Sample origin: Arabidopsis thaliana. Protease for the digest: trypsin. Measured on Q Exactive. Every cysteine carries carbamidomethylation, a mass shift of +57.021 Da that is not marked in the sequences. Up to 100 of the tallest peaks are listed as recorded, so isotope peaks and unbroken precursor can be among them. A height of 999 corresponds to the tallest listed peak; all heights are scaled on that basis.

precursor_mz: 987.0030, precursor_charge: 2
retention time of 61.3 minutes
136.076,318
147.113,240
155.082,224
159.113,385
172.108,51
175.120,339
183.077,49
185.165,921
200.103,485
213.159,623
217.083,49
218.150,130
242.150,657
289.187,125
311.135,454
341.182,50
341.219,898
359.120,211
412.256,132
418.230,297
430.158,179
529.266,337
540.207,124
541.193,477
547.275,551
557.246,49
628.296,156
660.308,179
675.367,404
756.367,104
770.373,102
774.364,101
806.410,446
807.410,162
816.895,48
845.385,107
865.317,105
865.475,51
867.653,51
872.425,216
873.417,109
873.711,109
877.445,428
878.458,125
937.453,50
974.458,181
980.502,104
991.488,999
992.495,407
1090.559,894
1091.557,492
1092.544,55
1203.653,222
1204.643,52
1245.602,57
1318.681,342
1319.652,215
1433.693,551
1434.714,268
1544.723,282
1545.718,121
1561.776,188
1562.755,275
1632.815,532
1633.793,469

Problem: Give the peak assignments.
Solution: 147.113 is y(1); 172.108 is int QA-CO; 185.165 is a(2); 200.103 is int QA; 213.159 is b(2); 218.150 is y(2); 242.150 is int LQ; 289.187 is y(3); 341.219 is b(3); 359.120 is int QDD; 412.256 is b(4); 418.230 is y(4); 430.158 is int AQDD; 529.266 is y(5)-H2O; 547.275 is y(5); 675.367 is y(6); 770.373 is b(7); 806.410 is y(7); 807.410 is y(7) iso1; 816.895 is y(15)^2+; 872.425 is y(16)-NH3^2+; 877.445 is y(8); 974.458 is y(9)-NH3; 991.488 is y(9); 992.495 is y(9) iso1; 1090.559 is y(10); 1091.557 is y(10) iso1; 1203.653 is y(11); 1318.681 is y(12); 1433.693 is y(13); 1544.723 is y(14)-NH3; 1545.718 is y(14)-NH3 iso1

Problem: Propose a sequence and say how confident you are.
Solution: VLQAQDDIVNAMKEEAAK (very strong)